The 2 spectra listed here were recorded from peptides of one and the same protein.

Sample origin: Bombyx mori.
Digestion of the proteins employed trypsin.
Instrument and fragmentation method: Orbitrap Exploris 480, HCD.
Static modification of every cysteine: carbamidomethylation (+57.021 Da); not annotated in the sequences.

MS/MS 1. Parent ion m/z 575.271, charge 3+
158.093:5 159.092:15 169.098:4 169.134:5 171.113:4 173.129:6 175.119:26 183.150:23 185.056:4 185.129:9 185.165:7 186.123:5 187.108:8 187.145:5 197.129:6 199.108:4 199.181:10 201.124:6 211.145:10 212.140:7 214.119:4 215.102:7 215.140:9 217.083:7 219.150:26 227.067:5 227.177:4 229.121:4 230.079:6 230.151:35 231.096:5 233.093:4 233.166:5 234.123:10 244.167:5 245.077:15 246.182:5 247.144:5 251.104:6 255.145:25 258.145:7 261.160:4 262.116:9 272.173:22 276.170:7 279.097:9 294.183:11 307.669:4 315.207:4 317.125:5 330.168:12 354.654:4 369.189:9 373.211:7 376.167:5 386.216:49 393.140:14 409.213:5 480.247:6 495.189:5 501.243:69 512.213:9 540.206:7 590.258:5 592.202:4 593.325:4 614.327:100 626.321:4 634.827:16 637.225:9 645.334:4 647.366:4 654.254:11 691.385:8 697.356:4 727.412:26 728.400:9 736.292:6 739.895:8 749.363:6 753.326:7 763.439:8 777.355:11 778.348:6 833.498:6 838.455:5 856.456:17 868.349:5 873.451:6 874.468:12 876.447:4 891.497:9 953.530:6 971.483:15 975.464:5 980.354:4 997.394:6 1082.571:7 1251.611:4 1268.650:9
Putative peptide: YDNFNVDEIIDNPR
Conf.: 0.99
Matched peaks:
158.093 → y(1)-NH3
175.119 → y(1)
186.123 → internal-NV-CO
187.108 → internal-VD-CO
199.181 → internal-II-CO
201.124 → internal-ID-CO
214.119 → internal-NV
215.102 → internal-VD
217.083 → internal-DE-CO
227.067 → internal-DE-H2O
227.177 → internal-II
229.121 → internal-ID
230.079 → internal-DN
245.077 → internal-DE
251.104 → a(2)
255.145 → y(2)-NH3
272.173 → y(2)
279.097 → b(2)
307.669 → y(5)++
369.189 → y(3)-NH3
386.216 → y(3)
393.140 → b(3)
501.243 → y(4)
512.213 → a(4)
540.206 → b(4)
614.327 → y(5)
637.225 → b(5)-NH3
654.254 → b(5)
727.412 → y(6)
736.292 → b(6)-NH3
753.326 → b(6)
856.456 → y(7)
868.349 → b(7)
971.483 → y(8)
997.394 → b(8)

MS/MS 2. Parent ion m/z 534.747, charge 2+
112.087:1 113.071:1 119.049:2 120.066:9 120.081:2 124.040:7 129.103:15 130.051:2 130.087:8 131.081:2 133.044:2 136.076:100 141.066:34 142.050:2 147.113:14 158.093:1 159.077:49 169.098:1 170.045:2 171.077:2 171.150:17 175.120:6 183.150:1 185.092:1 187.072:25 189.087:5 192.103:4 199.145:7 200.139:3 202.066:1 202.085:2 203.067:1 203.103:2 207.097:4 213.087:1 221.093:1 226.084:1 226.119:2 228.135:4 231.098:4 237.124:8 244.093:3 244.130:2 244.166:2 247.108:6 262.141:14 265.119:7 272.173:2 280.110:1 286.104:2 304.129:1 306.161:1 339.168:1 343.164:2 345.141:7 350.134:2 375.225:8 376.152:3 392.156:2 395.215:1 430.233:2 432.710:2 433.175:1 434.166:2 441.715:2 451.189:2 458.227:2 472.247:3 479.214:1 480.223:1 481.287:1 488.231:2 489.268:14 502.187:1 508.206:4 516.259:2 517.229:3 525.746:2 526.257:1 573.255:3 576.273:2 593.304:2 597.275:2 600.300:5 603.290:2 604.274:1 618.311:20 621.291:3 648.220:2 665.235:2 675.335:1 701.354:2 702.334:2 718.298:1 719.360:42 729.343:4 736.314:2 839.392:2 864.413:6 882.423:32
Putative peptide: GEYTENLDK
Conf.: 0.99
Matched peaks:
129.103 → y(1)-H2O
130.087 → y(1)-NH3
136.076 → imm Y
147.113 → y(1)
159.077 → a(2)
187.072 → b(2)
200.139 → internal-NL-CO
203.103 → internal-TE-CO
213.087 → internal-TE-H2O
226.084 → internal-EN-H2O
228.135 → internal-NL
231.098 → internal-TE
237.124 → internal-YT-CO
244.093 → internal-EN
244.130 → y(2)-H2O
247.108 → internal-YT-H2O
262.141 → y(2)
265.119 → internal-YT
343.164 → internal-NLD
345.141 → internal-TEN
350.134 → b(3)
375.225 → y(3)
432.710 → y(7)-H2O++
433.175 → b(4)-H2O
441.715 → y(7)++
451.189 → b(4)
458.227 → internal-TENL
472.247 → y(4)-NH3
489.268 → y(4)
508.206 → internal-YTEN
525.746 → prec-H2O++
600.300 → y(5)-H2O
618.311 → y(5)
701.354 → y(6)-H2O
702.334 → y(6)-NH3
719.360 → y(6)
864.413 → y(7)-H2O
882.423 → y(7)

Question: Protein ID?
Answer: Uncharacterized protein (692619, A0A8R2M5A9).

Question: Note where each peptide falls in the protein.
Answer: YDNFNVDEIIDNPR (56-69), GEYTENLDK (140-148).

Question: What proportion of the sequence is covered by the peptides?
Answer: They cover 15% of the protein, 23 of its 155 residues.